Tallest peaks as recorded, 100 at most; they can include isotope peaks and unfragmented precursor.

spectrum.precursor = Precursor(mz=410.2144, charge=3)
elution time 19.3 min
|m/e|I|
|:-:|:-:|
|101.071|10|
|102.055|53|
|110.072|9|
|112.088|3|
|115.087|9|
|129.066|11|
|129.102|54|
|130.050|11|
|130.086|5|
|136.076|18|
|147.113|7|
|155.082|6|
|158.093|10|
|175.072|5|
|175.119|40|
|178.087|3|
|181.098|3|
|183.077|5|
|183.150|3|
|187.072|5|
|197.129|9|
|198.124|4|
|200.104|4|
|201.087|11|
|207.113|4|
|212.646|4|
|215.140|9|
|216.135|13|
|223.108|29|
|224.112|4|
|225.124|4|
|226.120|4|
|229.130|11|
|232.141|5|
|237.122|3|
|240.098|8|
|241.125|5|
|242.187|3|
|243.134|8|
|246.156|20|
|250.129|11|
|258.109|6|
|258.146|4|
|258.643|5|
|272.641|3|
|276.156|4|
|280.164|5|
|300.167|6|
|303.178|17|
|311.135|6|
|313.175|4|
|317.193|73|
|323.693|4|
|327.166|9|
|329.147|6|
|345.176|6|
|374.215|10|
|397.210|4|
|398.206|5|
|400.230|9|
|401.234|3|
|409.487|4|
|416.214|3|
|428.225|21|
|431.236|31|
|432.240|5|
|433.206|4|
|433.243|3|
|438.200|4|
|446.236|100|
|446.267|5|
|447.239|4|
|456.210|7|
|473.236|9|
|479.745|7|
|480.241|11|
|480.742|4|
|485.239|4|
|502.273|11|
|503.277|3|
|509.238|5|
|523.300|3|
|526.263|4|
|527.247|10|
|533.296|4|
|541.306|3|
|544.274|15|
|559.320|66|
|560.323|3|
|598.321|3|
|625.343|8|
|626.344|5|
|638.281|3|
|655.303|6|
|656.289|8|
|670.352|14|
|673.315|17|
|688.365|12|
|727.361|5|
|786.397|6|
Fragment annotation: Imm-E 102.06 | Imm-R-NH3 112.09 | y1-NH3 158.09 | a2 175.07 | y1 175.12 | y2 232.14 | y3 303.18 | y4 374.22 | y5 431.24 | y5 iso1 432.24 | y6 502.27 | y6 iso1 503.28 | b6 598.32 | b7 727.36
Leading candidate: DSKPLGEAGAAGR
Chance of being right: 0.90
Not ruled out: none found
Elemental formula: C50H85N17O19
Theoretical neutral mass: 1227.6208 Da
Intensity explained: 19%
Bonds covered: 7 of 12
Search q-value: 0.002
Species: Mus musculus
Likely interfering peptide: SKEQAELEAAR, 3+, precursor 411.21. Ions: b2 216.14 | y2 246.16 | y3 317.19 | b3 345.18 | y4 446.24 | b4 473.24 | b5 544.27 | y5 559.32 | b6 673.32 | y6 688.37 | b7 786.40

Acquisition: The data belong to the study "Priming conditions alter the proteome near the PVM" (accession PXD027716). Taxonomy: Mus musculus. Experimental condition: strain: T. gondii ME49 expressing GFP and luciferase; material: bone marrow-derived dendritic cells; treatment: Toxoplasma gondii infection; time: 2 h post-infection. Peptides were generated by digestion with trypsin. Recorded with HCD fragmentation (instrument: Q Exactive HF).